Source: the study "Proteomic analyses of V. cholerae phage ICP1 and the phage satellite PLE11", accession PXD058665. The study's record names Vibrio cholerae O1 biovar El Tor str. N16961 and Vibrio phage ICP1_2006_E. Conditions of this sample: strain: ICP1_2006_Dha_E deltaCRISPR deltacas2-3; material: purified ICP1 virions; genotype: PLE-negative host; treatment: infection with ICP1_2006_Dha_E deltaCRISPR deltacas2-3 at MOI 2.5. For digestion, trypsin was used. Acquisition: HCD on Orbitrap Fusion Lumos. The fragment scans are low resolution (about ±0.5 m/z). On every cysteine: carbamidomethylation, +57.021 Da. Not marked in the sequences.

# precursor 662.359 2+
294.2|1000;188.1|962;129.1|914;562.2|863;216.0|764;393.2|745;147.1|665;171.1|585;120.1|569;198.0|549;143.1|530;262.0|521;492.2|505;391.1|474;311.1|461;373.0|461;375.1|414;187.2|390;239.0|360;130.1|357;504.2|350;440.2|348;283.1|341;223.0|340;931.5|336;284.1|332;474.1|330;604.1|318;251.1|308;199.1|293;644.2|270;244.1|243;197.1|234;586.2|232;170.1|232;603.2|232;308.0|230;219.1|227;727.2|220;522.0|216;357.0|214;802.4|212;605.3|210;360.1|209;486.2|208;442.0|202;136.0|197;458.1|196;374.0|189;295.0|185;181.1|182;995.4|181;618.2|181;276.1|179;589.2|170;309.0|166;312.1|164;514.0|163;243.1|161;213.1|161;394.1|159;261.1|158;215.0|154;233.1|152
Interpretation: NTLENM(ox)IVVFK
ID confidence: very strong, 99%
PTMs: oxidation on M6
From protein: Uncharacterized protein ORF120 (ORF120, F1D1E3)
Neutral mass: 1322.703 Da
Peak assignments: y1 = 147.1; y2 = 294.2; y3 = 393.2; y4 = 492.2; y8 = 995.4; b2 = 216.0; b4 = 458.1; b8 = 931.5; y1-H2O = 129.1; y2-H2O = 276.1; b2-H2O = 198.0; b3-H2O = 311.1; b4-H2O = 440.2; a2 = 188.1; imm F = 120.1; y3 M+1 = 394.1